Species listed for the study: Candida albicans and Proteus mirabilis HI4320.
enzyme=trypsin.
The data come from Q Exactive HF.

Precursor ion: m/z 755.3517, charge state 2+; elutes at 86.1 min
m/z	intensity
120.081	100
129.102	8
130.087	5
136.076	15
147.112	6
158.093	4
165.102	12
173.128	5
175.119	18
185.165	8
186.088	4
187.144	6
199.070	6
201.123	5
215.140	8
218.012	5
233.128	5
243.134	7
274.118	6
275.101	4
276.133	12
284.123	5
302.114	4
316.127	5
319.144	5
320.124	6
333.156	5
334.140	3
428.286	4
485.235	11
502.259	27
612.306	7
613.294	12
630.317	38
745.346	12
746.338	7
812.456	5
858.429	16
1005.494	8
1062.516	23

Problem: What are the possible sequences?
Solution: GDFQGFLDQPTER - 0.99

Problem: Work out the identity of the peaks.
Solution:
120.081  imm(F)
630.317  y(5)
502.259  y(4)
1062.516  y(9)
175.119  y(1)
858.429  y(7)
745.346  y(6)
613.294  y(5)-NH3
276.133  FQ internal
485.235  y(4)-NH3
1005.494  y(8)
612.306  y(5)-H2O
746.338  precursor-H2O++
320.124  b(3)
333.156  FQG internal
158.093  y(1)-NH3
186.088  QG internal
302.114  b(3)-H2O

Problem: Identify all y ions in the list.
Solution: y1, y4, y5, y6, y7, y8 and y9.

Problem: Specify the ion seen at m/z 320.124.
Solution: The peak at m/z 320.124 is the ion b(3), which here means the first 3 residues (GDF), charge 1+.